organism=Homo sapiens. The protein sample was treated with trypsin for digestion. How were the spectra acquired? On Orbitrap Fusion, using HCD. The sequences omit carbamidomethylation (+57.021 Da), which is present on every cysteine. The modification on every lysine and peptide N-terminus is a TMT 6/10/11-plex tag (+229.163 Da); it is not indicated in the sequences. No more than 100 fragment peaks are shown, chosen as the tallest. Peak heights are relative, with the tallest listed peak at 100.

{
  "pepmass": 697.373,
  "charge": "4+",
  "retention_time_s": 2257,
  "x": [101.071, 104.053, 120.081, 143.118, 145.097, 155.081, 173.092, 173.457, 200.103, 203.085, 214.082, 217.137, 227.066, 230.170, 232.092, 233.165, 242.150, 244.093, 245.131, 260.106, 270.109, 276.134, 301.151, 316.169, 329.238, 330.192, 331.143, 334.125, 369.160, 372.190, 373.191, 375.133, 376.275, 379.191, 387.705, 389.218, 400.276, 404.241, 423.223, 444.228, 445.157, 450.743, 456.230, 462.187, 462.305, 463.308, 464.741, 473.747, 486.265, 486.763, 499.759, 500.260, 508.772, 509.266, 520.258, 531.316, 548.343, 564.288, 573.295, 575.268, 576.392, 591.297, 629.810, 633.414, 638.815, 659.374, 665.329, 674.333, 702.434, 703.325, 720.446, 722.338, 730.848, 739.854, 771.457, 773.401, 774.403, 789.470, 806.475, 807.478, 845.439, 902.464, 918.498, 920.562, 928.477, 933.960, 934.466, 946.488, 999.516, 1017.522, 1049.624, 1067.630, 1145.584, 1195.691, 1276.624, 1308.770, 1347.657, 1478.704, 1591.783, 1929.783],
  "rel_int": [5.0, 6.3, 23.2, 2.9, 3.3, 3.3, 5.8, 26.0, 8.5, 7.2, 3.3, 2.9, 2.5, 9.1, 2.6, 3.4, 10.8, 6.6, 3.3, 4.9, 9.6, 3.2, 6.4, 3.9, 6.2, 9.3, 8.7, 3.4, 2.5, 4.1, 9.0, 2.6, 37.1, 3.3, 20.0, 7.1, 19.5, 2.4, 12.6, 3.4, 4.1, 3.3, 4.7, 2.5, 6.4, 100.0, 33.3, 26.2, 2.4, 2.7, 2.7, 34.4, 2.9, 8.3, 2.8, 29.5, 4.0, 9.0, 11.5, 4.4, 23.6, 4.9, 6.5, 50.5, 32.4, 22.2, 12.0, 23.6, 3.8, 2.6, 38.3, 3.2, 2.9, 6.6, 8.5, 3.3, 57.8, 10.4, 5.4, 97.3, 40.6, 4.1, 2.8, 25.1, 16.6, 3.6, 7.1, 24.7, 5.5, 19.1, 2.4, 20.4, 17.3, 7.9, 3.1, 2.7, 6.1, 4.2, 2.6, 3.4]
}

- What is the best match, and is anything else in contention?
  * VAMQDATAQMAMLQFISSGLSK: near certain

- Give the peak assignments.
  463.308: y2
807.478: y6
774.403: b5
633.414: y4
845.439: b6
720.446: y5
376.275: y1
531.316: b3
920.562: y7
946.488: b7
576.392: y3
120.081: F immonium
659.374: b4
1067.630: y8
400.276: b2
1017.522: b8
1145.584: b9
928.477: b7-H2O
242.150: internal LQ
789.470: y6-H2O
230.170: tag ion
373.191: internal MLQ
331.143: internal AMQ
200.103: internal AQ
1195.691: y9
203.085: internal AM
389.218: internal LQF
244.093: internal QD
301.151: internal TAQ
104.053: M immonium
329.238: b1
1347.657: b11
173.092: internal AT
999.516: b8-H2O
101.071: Q immonium
260.106: internal MQ
1478.704: b12
372.190: internal ATAQ
316.169: internal AML
702.434: y5-H2O
334.125: internal MAM
444.228: internal AMLQ
145.097: internal AT-CO
245.131: internal ML
155.081: internal AT-H2O
214.082: internal SSG-H2O
276.134: internal QF
1276.624: b10
217.137: internal ML-CO
520.258: internal MLQF
918.498: a7
1308.770: y10
375.133: internal MQD
232.092: internal SSG
1591.783: b13
462.187: internal QMAM
1049.624: y8-H2O
404.241: y6^2